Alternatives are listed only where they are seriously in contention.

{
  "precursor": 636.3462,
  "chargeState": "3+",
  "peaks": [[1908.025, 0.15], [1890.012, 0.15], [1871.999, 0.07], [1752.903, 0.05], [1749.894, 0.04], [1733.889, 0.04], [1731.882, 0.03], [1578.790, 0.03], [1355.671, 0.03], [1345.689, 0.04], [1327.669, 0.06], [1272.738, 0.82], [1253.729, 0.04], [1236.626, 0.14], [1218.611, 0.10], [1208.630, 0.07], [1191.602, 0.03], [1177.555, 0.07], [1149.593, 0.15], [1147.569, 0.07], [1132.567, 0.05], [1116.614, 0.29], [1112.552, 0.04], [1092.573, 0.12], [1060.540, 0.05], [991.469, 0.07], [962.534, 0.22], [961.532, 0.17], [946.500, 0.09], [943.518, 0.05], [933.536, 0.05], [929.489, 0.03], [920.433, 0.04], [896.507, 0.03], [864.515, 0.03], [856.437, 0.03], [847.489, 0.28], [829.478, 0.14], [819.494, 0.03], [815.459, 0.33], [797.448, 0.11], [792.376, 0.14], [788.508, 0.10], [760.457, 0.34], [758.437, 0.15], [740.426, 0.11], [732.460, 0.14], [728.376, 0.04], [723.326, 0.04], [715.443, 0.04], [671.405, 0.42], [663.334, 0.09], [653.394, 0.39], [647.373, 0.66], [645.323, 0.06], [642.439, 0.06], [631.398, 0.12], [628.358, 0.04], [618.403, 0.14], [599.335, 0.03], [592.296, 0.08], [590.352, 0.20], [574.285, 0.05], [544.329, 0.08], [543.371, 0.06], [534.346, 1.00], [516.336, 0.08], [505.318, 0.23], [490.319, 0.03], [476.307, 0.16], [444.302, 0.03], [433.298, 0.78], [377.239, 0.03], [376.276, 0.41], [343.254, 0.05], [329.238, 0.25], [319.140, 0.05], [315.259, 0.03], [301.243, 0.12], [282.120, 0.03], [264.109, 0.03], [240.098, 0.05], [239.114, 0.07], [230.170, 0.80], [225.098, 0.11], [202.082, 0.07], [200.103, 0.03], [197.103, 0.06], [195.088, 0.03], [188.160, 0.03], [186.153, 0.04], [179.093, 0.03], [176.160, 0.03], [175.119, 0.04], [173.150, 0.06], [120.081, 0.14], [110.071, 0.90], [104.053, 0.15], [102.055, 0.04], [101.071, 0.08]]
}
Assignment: (tmt)-VFNGLSNMGSHTGK(tmt)
Probability: 99%
Next best: none close
Chemical formula: C77[13C]8H137N21[15N]2O24S; Theoretical neutral mass: 1906.0137 Da; Cleavages seen: 13 of 13; Protein match: Suprabasin (SBSN, Q6UWP8); Location: 68-81; Taxon: Homo sapiens; Residues whose order the peaks leave open: none
Labelled peaks: y1 376.28, y2 433.30, y3 534.35, y4 671.41, y5 758.44, y6 815.46, y7 946.50, y8 1060.54, y9 1147.57, y9^2 574.29, y13 1578.79, b1 329.24, b2 476.31, b3 590.35, b4 647.37, b5 760.46, b6 847.49, b7 961.53, b8 1092.57, b9 1149.59, b10 1236.63, y3-H2O 516.34, y4-H2O 653.39, y5-H2O 740.43, y6-H2O 797.45, b6-H2O 829.48, b7-H2O 943.52, b9-NH3 1132.57, b10-H2O 1218.61, b11-H2O 1355.67, a1 301.24, a5 732.46, a6 819.49, a7 933.54, a10 1208.63, internal SH-CO 197.10, internal SN 202.08, internal SH 225.10, internal HT 239.11, internal GSH-H2O 264.11, internal GSH 282.12, internal FNG 319.14, immonium M 104.05, immonium H 110.07, immonium F 120.08, tag ion 230.17

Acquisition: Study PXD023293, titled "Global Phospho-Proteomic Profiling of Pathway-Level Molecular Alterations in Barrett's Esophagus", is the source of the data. The specimen is from Homo sapiens. Digested with trypsin. Spectra from Q Exactive HF-X. Where isotope peaks gave a fragment's charge, it was converted to its singly charged m/z.